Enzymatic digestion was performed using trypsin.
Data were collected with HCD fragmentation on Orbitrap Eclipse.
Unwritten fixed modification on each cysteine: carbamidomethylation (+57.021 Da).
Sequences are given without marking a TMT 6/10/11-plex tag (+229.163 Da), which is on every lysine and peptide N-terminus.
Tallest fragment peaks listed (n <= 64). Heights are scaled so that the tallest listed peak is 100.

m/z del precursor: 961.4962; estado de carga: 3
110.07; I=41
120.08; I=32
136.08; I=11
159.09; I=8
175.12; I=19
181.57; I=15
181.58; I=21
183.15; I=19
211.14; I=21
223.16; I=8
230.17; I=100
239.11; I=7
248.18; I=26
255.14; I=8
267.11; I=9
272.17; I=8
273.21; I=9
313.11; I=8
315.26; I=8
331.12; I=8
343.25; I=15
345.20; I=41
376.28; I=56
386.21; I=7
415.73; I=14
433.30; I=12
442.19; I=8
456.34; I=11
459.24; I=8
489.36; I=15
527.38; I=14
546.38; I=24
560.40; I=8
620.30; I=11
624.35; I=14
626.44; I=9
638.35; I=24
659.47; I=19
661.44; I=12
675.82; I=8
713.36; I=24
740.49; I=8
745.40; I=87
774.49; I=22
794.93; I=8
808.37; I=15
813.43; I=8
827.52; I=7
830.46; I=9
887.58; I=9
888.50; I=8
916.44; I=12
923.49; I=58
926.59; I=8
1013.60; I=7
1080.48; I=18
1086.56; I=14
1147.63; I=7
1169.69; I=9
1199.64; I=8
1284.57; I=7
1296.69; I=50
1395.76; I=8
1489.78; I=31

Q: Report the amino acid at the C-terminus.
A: Lysine (K)

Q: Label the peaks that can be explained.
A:
m/z 376.28: y1+ +K
m/z 489.36: y2+ +I
m/z 546.38: y3+ +G
m/z 659.47: y4+ +L
m/z 774.49: y5+ +D
m/z 887.58: y6+ +I
m/z 345.20: b1+ +N(+0.98)
m/z 459.24: b2+ +N
m/z 808.37: b5+ +FSD
m/z 1080.48: b8+ +TGN
m/z 1284.57: b10+ +FG
m/z 110.07: H immonium
m/z 120.08: F immonium
m/z 230.17: whole tag

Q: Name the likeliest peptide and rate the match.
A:
1) N(+0.98)NFSDTGNFGFGIQEHIDLGIK (probable)

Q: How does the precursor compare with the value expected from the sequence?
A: Referenced to the computed m/z of 961.4957, the error is +0.5 ppm.